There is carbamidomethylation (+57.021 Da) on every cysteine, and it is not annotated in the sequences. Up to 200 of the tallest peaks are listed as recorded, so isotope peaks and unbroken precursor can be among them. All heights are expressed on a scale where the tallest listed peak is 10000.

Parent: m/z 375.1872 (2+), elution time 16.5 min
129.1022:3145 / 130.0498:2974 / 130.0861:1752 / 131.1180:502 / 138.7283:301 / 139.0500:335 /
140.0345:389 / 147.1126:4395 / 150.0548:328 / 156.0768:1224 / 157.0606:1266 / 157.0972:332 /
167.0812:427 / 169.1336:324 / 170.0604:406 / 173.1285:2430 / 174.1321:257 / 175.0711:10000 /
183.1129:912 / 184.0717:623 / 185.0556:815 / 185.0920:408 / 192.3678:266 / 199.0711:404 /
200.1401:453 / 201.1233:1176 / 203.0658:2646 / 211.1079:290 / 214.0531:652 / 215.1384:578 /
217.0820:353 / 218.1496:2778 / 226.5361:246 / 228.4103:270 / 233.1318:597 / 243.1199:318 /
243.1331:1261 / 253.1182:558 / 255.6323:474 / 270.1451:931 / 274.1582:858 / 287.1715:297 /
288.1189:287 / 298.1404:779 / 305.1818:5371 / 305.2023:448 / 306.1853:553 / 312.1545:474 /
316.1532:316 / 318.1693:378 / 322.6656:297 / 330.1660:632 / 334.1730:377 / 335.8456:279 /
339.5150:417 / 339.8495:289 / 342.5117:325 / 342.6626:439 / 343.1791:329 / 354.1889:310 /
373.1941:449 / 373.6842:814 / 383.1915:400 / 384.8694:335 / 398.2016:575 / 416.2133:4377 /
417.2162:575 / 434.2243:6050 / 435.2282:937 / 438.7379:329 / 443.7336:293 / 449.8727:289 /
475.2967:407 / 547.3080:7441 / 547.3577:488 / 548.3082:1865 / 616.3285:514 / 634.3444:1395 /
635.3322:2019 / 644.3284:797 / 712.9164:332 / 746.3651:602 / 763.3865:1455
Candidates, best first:
* DSLESAK (prob. 99%)
Modifications: none
Mass error: -0.6 ppm
Backbone bonds with an ion: 6 of 6
Order not shown by the fragments: none
Fragment annotation: 129.10 is y1-H2O, 130.09 is y1-NH3, 147.11 is y1, 175.07 is a2, 185.06 is b2-H2O, 199.07 is internal ES-H2O, 200.14 is y2-H2O, 201.12 is y2-NH3, 203.07 is b2, 215.14 is internal LE-CO, 217.08 is internal ES, 218.15 is y2, 243.13 is internal LE, 274.16 is y5^2, 287.17 is y3-H2O, 288.12 is internal ESA, 298.14 is b3-H2O, 305.18 is y3, 306.19 is y3 iso1, 312.15 is internal SLE-H2O, 316.15 is b3, 330.17 is internal SLE, 416.21 is y4-H2O, 417.22 is y4-H2O iso1, 434.22 is y4, 435.23 is y4 iso1, 547.31 is y5, 548.31 is y5 iso1, 616.33 is y6-H2O, 634.34 is y6

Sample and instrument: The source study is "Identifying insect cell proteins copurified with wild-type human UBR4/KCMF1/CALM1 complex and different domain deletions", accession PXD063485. Origin (species): Trichoplusia ni. Sample details: strain: High Five cells; material: purified recombinant human UBR4/KCMF1/CALM1 complex with copurified insect proteins; extract: HisTrap affinity and size-exclusion purification. Protease: trypsin. Setup: Orbitrap Exploris 480, HCD.